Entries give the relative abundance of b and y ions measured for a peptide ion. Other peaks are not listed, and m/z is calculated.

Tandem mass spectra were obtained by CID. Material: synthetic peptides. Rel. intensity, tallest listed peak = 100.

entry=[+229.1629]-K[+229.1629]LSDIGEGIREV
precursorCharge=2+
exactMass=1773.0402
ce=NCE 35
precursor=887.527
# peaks
m/z: 403.230 | I: 2 [y3]
m/z: 436.745 | I: 1 [y8^2]
m/z: 573.336 | I: 24 [y5]
m/z: 587.428 | I: 15 [b1]
m/z: 601.363 | I: 5 [b7^2]
m/z: 629.874 | I: 7 [b8^2]
m/z: 686.416 | I: 5 [b9^2]
m/z: 700.512 | I: 7 [b2]
m/z: 702.378 | I: 1 [y6]
m/z: 759.400 | I: 9 [y7]
m/z: 764.467 | I: 19 [b10^2]
m/z: 787.544 | I: 9 [b3]
m/z: 828.988 | I: 13 [b11^2]
m/z: 872.484 | I: 100 [y8]
m/z: 902.571 | I: 98 [b4]
m/z: 987.511 | I: 3 [y9]
m/z: 1015.655 | I: 5 [b5]
m/z: 1072.677 | I: 3 [b6]
m/z: 1074.543 | I: 5 [y10]
m/z: 1187.627 | I: 9 [y11]
m/z: 1201.719 | I: 19 [b7]
m/z: 1258.741 | I: 2 [b8]
m/z: 1371.825 | I: 2 [b9]

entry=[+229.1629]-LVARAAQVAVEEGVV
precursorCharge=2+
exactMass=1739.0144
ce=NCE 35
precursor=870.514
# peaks
m/z: 343.254 | I: 2 [b1]
m/z: 442.323 | I: 1 [b2]
m/z: 470.301 | I: 2 [b7^2]
m/z: 519.835 | I: 2 [b8^2]
m/z: 555.353 | I: 10 [b9^2]
m/z: 604.887 | I: 10 [b10^2]
m/z: 669.461 | I: 30 [b4]
m/z: 733.930 | I: 41 [b12^2]
m/z: 740.498 | I: 1 [b5]
m/z: 762.441 | I: 100 [b13^2]
m/z: 811.975 | I: 84 [b14^2]
m/z: 939.594 | I: 4 [b7]
m/z: 1038.662 | I: 8 [b8]
m/z: 1109.699 | I: 7 [b9]
m/z: 1208.768 | I: 11 [b10]
m/z: 1298.706 | I: 2 [y13]
m/z: 1337.810 | I: 4 [b11]
m/z: 1397.775 | I: 2 [y14]
m/z: 1466.853 | I: 1 [b12]
m/z: 1523.874 | I: 2 [b13]

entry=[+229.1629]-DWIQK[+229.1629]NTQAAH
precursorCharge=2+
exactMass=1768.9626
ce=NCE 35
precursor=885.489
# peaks
m/z: 345.197 | I: 7 [b1]
m/z: 527.257 | I: 1 [y5]
m/z: 531.276 | I: 5 [b2]
m/z: 565.342 | I: 2 [b5^2]
m/z: 622.364 | I: 2 [b6^2]
m/z: 641.300 | I: 2 [y6]
m/z: 644.361 | I: 5 [b3]
m/z: 672.887 | I: 3 [b7^2]
m/z: 713.394 | I: 6 [y10^2]
m/z: 736.917 | I: 19 [b8^2]
m/z: 772.419 | I: 47 [b4]
m/z: 807.954 | I: 100 [b10^2]
m/z: 998.558 | I: 4 [y7]
m/z: 1126.617 | I: 3 [y8]
m/z: 1129.677 | I: 4 [b5]
m/z: 1239.701 | I: 2 [y9]
m/z: 1243.720 | I: 3 [b6]
m/z: 1344.768 | I: 1 [b7]
m/z: 1425.780 | I: 6 [y10]
m/z: 1472.826 | I: 3 [b8]
m/z: 1543.863 | I: 3 [b9]
m/z: 1614.900 | I: 8 [b10]

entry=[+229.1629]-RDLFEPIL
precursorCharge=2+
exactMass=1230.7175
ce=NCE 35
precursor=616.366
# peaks
m/z: 245.186 | I: 4 [y2]
m/z: 342.239 | I: 16 [y3]
m/z: 381.229 | I: 10 [b4^2]
m/z: 386.271 | I: 12 [b1]
m/z: 445.750 | I: 76 [b5^2]
m/z: 471.281 | I: 3 [y4]
m/z: 494.277 | I: 74 [b6^2]
m/z: 501.298 | I: 23 [b2]
m/z: 550.819 | I: 100 [b7^2]
m/z: 731.434 | I: 3 [y6]
m/z: 761.451 | I: 10 [b4]
m/z: 890.493 | I: 43 [b5]
m/z: 987.546 | I: 2 [b6]
m/z: 1100.630 | I: 3 [b7]

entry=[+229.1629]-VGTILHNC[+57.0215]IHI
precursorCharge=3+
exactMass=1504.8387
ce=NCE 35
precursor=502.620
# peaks
m/z: 269.161 | I: 13 [y2]
m/z: 329.239 | I: 3 [b1]
m/z: 382.245 | I: 3 [y3]
m/z: 386.260 | I: 3 [b2]
m/z: 397.192 | I: 38 [y6^2]
m/z: 425.771 | I: 26 [b6^2]
m/z: 453.734 | I: 18 [y7^2]
m/z: 482.793 | I: 18 [b7^2]
m/z: 487.308 | I: 35 [b3]
m/z: 542.276 | I: 6 [y4]
m/z: 560.800 | I: 5 [y9^2]
m/z: 562.808 | I: 51 [b8^2]
m/z: 589.311 | I: 8 [y10^2]
m/z: 600.392 | I: 43 [b4]
m/z: 619.350 | I: 100 [b9^2]
m/z: 656.318 | I: 32 [y5]
m/z: 687.879 | I: 61 [b10^2]
m/z: 713.476 | I: 47 [b5]
m/z: 793.377 | I: 22 [y6]
m/z: 850.535 | I: 3 [b6]
m/z: 906.461 | I: 3 [y7]

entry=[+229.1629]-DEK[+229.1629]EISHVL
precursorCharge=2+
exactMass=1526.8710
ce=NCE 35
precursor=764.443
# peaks
m/z: 345.197 | I: 7 [b1]
m/z: 368.229 | I: 2 [y3]
m/z: 455.261 | I: 2 [y4]
m/z: 474.240 | I: 3 [b2]
m/z: 480.774 | I: 10 [b4^2]
m/z: 537.316 | I: 8 [b5^2]
m/z: 568.345 | I: 1 [y5]
m/z: 580.832 | I: 17 [b6^2]
m/z: 649.361 | I: 99 [b7^2]
m/z: 698.895 | I: 100 [b8^2]
m/z: 831.498 | I: 2 [b3]
m/z: 960.540 | I: 8 [b4]
m/z: 1054.646 | I: 3 [y7]
m/z: 1073.624 | I: 10 [b5]
m/z: 1160.656 | I: 8 [b6]
m/z: 1183.688 | I: 5 [y8]

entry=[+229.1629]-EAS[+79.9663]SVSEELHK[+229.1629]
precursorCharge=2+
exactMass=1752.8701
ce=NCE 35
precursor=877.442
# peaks
m/z: 359.213 | I: 7 [b1]
m/z: 376.276 | I: 17 [y1]
m/z: 430.250 | I: 5 [b2]
m/z: 513.335 | I: 13 [y2]
m/z: 535.806 | I: 9 [y7^2]
m/z: 626.419 | I: 12 [y3]
m/z: 662.821 | I: 1 [y9^2]
m/z: 684.280 | I: 2 [b4]
m/z: 689.808 | I: 18 [b10^2]
m/z: 698.340 | I: 3 [y10^2]
m/z: 755.461 | I: 12 [y4]
m/z: 783.349 | I: 100 [b5]
m/z: 884.504 | I: 3 [y5]
m/z: 971.536 | I: 12 [y6]
m/z: 999.423 | I: 3 [b7]
m/z: 1070.604 | I: 3 [y7]
m/z: 1128.466 | I: 4 [b8]
m/z: 1157.636 | I: 15 [y8]
m/z: 1241.550 | I: 5 [b9]
m/z: 1324.635 | I: 1 [y9]
m/z: 1378.609 | I: 9 [b10]
m/z: 1395.672 | I: 2 [y10]

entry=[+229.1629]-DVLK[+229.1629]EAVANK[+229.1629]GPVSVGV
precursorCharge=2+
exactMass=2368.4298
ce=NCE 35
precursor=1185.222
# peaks
m/z: 345.197 | I: 5 [b1]
m/z: 444.266 | I: 9 [b2]
m/z: 543.329 | I: 2 [y9^2]
m/z: 557.329 | I: 18 [y6]
m/z: 614.351 | I: 6 [y7]
m/z: 628.382 | I: 4 [y11^2]
m/z: 642.900 | I: 6 [b8^2]
m/z: 699.922 | I: 5 [b9^2]
m/z: 728.422 | I: 4 [y13^2]
m/z: 878.550 | I: 59 [b10^2]
m/z: 907.051 | I: 65 [y14^2]
m/z: 914.608 | I: 31 [b4]
m/z: 955.588 | I: 23 [b12^2]
m/z: 963.593 | I: 13 [y15^2]
m/z: 971.609 | I: 31 [y8]
m/z: 1005.122 | I: 91 [b13^2]
m/z: 1013.127 | I: 65 [y16^2]
m/z: 1043.650 | I: 50 [b5]
m/z: 1048.638 | I: 100 [b14^2]
m/z: 1085.652 | I: 60 [y9]
m/z: 1098.172 | I: 94 [b15^2]
m/z: 1114.687 | I: 36 [b6]
m/z: 1126.683 | I: 65 [b16^2]
m/z: 1156.689 | I: 48 [y10]
m/z: 1213.756 | I: 45 [b7]
m/z: 1255.757 | I: 15 [y11]
m/z: 1284.793 | I: 35 [b8]
m/z: 1326.794 | I: 25 [y12]
m/z: 1398.836 | I: 21 [b9]
m/z: 1455.837 | I: 17 [y13]
m/z: 1756.094 | I: 12 [b10]
m/z: 1813.095 | I: 12 [y14]
m/z: 1926.179 | I: 2 [y15]

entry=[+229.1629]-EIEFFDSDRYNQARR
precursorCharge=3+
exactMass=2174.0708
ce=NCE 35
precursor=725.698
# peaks
m/z: 359.213 | I: 2 [b1]
m/z: 404.215 | I: 2 [y6^2]
m/z: 472.297 | I: 1 [b2]
m/z: 482.265 | I: 9 [y7^2]
m/z: 583.295 | I: 11 [y9^2]
m/z: 601.339 | I: 6 [b3]
m/z: 684.835 | I: 2 [b9^2]
m/z: 714.342 | I: 100 [y11^2]
m/z: 748.408 | I: 3 [b4]
m/z: 787.877 | I: 2 [y12^2]
m/z: 807.422 | I: 1 [y6]
m/z: 823.388 | I: 2 [b11^2]
m/z: 887.418 | I: 2 [b12^2]
m/z: 895.476 | I: 2 [b5]
m/z: 908.940 | I: 2 [y14^2]
m/z: 922.936 | I: 3 [b13^2]
m/z: 1000.987 | I: 50 [b14^2]
m/z: 1010.503 | I: 36 [b6]
m/z: 1212.562 | I: 6 [b8]

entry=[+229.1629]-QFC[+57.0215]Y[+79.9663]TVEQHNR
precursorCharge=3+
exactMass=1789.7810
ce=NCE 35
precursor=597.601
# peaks
m/z: 175.119 | I: 11 [y1]
m/z: 213.614 | I: 7 [y3^2]
m/z: 277.643 | I: 7 [y4^2]
m/z: 289.162 | I: 39 [y2]
m/z: 342.165 | I: 9 [y5^2]
m/z: 358.229 | I: 15 [b1]
m/z: 391.699 | I: 27 [y6^2]
m/z: 426.221 | I: 54 [y3]
m/z: 442.223 | I: 17 [y7^2]
m/z: 505.297 | I: 100 [b2]
m/z: 554.279 | I: 95 [y4]
m/z: 563.737 | I: 33 [y8^2]
m/z: 643.753 | I: 15 [y9^2]
m/z: 665.328 | I: 53 [b3]
m/z: 683.322 | I: 100 [y5]
m/z: 717.287 | I: 11 [y10^2]
m/z: 751.820 | I: 14 [b9^2]
m/z: 782.390 | I: 36 [y6]
m/z: 808.842 | I: 59 [b10^2]
m/z: 883.438 | I: 11 [y7]
m/z: 908.357 | I: 20 [b4]
m/z: 1009.405 | I: 25 [b5]
m/z: 1108.474 | I: 17 [b6]
m/z: 1126.468 | I: 4 [y8]
m/z: 1237.516 | I: 12 [b7]
m/z: 1365.575 | I: 8 [b8]